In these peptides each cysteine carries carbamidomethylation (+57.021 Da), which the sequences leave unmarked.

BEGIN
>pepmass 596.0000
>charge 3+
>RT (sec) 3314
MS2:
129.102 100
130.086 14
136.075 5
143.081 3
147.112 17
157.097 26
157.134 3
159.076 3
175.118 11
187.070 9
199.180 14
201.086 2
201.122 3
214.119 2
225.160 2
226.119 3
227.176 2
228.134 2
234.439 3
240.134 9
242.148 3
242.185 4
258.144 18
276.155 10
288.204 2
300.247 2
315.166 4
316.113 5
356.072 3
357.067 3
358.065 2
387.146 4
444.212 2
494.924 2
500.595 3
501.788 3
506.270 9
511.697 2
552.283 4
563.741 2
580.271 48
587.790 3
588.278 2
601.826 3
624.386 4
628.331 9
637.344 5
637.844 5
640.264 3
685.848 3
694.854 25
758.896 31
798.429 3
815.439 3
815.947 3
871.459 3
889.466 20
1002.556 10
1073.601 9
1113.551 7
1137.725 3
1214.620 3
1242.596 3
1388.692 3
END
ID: [Carbamyl]-LLKDAEALSQRLEEK, fairly confident
Formula: C76H132N22O27
Share of listed intensity explained: 67%
Bond coverage: 10 of 14
Measured neutral mass: 1784.978 Da
Order taken from the database: S9-E13
Fragment matches:
129.102  a1
130.086  y1-17
147.112  y1
157.097  b1
159.076  internal DA-28
187.070  internal DA
201.086  internal AE
201.122  internal LS
242.185  a2
258.144  y2-18
276.155  y2
315.166  internal KDA
316.113  internal DAE
501.788  y8^2
506.270  y13^3
601.826  y10^2
628.331  y11-18^2
637.344  y11^2
637.844  y11^2+i
685.848  y12-18^2
694.854  y12^2
758.896  y13^2
815.439  y14^2
815.947  y14^2+i
871.459  y7-18
889.466  y7
1002.556  y8
1073.601  y9
1388.692  y12

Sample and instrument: Organism(s): Homo sapiens. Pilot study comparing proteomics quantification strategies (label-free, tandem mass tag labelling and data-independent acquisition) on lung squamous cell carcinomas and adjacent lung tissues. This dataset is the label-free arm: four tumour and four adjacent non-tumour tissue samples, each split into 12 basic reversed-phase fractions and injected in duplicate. Experimental condition: material: lung tissue; clinical group: lung squamous cell carcinoma tumor; method: label-free LC-MS/MS, Q Exactive, basic reversed-phase fractionation; fraction: bRPLC fraction 06. The proteins had been digested by trypsin. Fragmented by HCD.